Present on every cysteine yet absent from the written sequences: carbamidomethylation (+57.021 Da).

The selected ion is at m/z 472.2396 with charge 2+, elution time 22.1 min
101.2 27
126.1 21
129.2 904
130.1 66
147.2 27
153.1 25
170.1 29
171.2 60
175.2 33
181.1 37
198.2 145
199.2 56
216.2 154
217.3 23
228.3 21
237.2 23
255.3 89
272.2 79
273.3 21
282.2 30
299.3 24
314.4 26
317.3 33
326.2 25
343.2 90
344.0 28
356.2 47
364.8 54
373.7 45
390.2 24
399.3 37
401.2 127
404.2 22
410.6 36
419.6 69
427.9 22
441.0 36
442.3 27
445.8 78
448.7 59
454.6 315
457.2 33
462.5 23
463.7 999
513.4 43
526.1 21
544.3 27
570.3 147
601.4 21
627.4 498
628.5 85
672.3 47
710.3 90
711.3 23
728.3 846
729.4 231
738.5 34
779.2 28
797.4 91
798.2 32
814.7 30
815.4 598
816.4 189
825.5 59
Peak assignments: 147.2 (y1); 627.4 (y4); 728.3 (y5); 815.4 (y6); 216.2 (b2); 317.3 (b3); 797.4 (b6); 129.2 (y1-H2O); 710.3 (y5-H2O); 198.2 (b2-H2O); 299.3 (b3-H2O); 101.2 (a1); 628.5 (y4 13C); 729.4 (y5 13C); 798.2 (b6 13C); 816.4 (y6 13C)
Best match: KSTYWMK
Match confidence: 98%
Next best: -
Modifications: none | Precursor error: +1.4 ppm | Explained intensity: 55% | Bonds covered: 4 of 6 | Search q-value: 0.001 | Observed mass: 942.465 Da | Residues the ladder does not order: Y4-M6

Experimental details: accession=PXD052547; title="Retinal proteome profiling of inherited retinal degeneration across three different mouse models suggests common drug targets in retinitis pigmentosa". The sample analysed here came from Mus musculus. Recorded for this sample: material: retina; genotype: RhoP23H/WT heterozygous; health: retinitis pigmentosa model (autosomal dominant). The proteins underwent trypsin digestion. The mass spectrometer used was Orbitrap Fusion Lumos, with HCD as the fragmentation method. The fragment scans are low resolution (about ±0.5 m/z).